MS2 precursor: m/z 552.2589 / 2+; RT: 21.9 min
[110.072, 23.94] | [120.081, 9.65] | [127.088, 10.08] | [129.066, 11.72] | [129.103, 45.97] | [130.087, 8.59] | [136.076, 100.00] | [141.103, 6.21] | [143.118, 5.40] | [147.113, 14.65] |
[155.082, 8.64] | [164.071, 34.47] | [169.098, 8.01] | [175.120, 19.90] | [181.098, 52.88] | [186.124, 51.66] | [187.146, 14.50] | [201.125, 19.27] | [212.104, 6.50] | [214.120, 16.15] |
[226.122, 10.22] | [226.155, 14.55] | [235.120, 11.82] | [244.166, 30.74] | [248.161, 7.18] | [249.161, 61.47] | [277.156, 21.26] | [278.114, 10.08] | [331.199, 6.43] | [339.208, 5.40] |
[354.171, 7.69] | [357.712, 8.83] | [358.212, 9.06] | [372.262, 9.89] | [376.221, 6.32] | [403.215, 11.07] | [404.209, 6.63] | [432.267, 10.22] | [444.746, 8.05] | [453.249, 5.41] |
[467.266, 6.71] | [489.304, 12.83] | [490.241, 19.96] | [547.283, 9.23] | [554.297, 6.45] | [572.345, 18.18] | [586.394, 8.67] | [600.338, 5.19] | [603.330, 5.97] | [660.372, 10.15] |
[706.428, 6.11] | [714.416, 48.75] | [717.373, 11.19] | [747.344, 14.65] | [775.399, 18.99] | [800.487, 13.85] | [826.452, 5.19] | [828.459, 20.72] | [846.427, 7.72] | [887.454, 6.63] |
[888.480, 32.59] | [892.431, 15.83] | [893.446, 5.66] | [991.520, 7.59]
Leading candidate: AGEENLSPMR, 0.90
Mods: none | Chemical formula: C44H74N14O17S | Monoisotopic mass: 1102.5077 Da | Mass error: -4.0 ppm | Backbone bonds with an ion: 6 of 9 | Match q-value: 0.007 | Observed mass: 1102.503 Da
Explained peaks:
[110.072, 23.94] ? | [120.081, 9.65] ? | [127.088, 10.08] ? | [129.066, 11.72] b2 | [129.103, 45.97] ? | [130.087, 8.59] ? | [136.076, 100.00] ? | [141.103, 6.21] ? | [143.118, 5.40] ? | [147.113, 14.65] ? |
[155.082, 8.64] ? | [164.071, 34.47] ? | [169.098, 8.01] ? | [175.120, 19.90] y1 | [181.098, 52.88] ? | [186.124, 51.66] ? | [187.146, 14.50] ? | [201.125, 19.27] ? | [212.104, 6.50] ? | [214.120, 16.15] ? |
[226.122, 10.22] ? | [226.155, 14.55] ? | [235.120, 11.82] ? | [244.166, 30.74] ? | [248.161, 7.18] ? | [249.161, 61.47] ? | [277.156, 21.26] ? | [278.114, 10.08] ? | [331.199, 6.43] ? | [339.208, 5.40] ? |
[354.171, 7.69] ? | [357.712, 8.83] ? | [358.212, 9.06] ? | [372.262, 9.89] ? | [376.221, 6.32] ? | [403.215, 11.07] y3 | [404.209, 6.63] ? | [432.267, 10.22] ? | [444.746, 8.05] ? | [453.249, 5.41] ? |
[467.266, 6.71] ? | [489.304, 12.83] ? | [490.241, 19.96] y4 | [547.283, 9.23] ? | [554.297, 6.45] ? | [572.345, 18.18] ? | [586.394, 8.67] ? | [600.338, 5.19] ? | [603.330, 5.97] y5 | [660.372, 10.15] ? |
[706.428, 6.11] ? | [714.416, 48.75] ? | [717.373, 11.19] y6 | [747.344, 14.65] ? | [775.399, 18.99] ? | [800.487, 13.85] ? | [826.452, 5.19] ? | [828.459, 20.72] ? | [846.427, 7.72] ? | [887.454, 6.63] ? |
[888.480, 32.59] ? | [892.431, 15.83] ? | [893.446, 5.66] ? | [991.520, 7.59] ?

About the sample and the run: Digest: trypsin. The fragmentation method was HCD.